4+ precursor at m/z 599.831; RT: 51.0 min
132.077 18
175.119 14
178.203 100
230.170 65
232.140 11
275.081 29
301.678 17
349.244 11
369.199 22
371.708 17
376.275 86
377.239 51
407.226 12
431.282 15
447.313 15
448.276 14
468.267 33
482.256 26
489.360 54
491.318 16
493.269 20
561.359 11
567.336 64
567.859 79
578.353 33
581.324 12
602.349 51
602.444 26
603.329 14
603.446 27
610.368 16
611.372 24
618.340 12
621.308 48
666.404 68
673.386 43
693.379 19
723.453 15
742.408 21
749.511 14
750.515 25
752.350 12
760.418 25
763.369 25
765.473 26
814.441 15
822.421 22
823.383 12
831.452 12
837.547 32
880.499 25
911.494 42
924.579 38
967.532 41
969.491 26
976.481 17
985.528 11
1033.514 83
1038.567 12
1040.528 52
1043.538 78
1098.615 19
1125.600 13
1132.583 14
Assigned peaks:
175.119 y(1)
230.170 intact tag
482.256 b(2)
493.269 b(6)²⁺
581.324 b(3)
618.340 b(8)²⁺
814.441 y(7)
831.452 b(12)-H2O²⁺
911.494 y(8)
985.528 b(6)
1098.615 b(7)
Best candidate: [TMT6plex]-DHVYLQLHHLPPEQLATR 90%
Calculated monoisotopic mass: 2395.2964 Da
Share of listed intensity explained: 13%
Backbone bonds with an ion: 8 of 17
Species: Mus musculus
Further peaks fit a co-eluting peptide: [TMT6plex]-FPQASASDVVVVHGR/3 at m/z 600.00, with y(2) 232.140, y(3) 369.199, y(4) 468.267, y(5) 567.336, b(3) 602.349, y(6) 666.404, b(4) 673.386, b(5) 760.418, y(7) 765.473, y(8) 880.499, y(9) 967.532, b(8) 1033.514, y(10) 1038.567, y(11) 1125.600, b(9) 1132.583

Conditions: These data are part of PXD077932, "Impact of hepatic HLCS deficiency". Sample from Mus musculus. Experimental condition: run type: fraction series; material: liver; genotype: Hlcs floxed; time: 24 h fasted; tmt mix: eGFP-injected control and iCre-injected Hlcs liver knockout; fraction: 3. The proteins had been digested by trypsin. Mass spectrometer: Orbitrap Fusion Lumos. Fragmentation method: HCD.